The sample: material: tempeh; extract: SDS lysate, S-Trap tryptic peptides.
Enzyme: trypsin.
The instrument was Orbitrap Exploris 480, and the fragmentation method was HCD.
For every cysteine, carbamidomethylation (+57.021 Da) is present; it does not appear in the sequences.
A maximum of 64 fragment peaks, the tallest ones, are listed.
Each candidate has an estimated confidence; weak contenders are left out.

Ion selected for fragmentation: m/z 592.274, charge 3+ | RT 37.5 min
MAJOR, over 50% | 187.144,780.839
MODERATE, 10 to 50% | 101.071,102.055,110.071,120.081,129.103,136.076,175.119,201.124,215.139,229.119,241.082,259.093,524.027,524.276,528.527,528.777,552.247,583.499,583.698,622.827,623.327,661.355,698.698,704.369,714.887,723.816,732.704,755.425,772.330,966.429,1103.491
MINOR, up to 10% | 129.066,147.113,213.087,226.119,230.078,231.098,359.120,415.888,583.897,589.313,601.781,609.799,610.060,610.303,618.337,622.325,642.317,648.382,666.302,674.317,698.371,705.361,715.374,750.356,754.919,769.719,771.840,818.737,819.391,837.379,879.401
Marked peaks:
y1 +R 175.119
y6 750.356
y7 +E 879.401
y8 +S 966.429
y9 +H 1103.491
y9^2 552.247
y10^2 +V 601.781
y11^2 +E 666.302
y12^2 +D 723.816
y13^2 +N 780.839
y14^2 +L 837.379
b2 +TL 215.139
y13-H2O^2 771.840
y13-NH3^2 772.330
a2 187.144
int EV-CO 201.124
int ET-H2O 213.087
int EV 229.119
int ND 230.078
int ET 231.098
int NDE 359.120
Imm-E 102.055
Imm-H 110.071
Imm-Y 136.076
Likeliest peptide: TLNDEVHSETSSHYR
Reliability: 0.99
Molecular formula: C73H111N23O29; Intensity explained: 51%; Bond coverage: 10 of 14; Precursor neutral mass: 1773.800 Da; Order not fixed by the main ion series: T10-Y14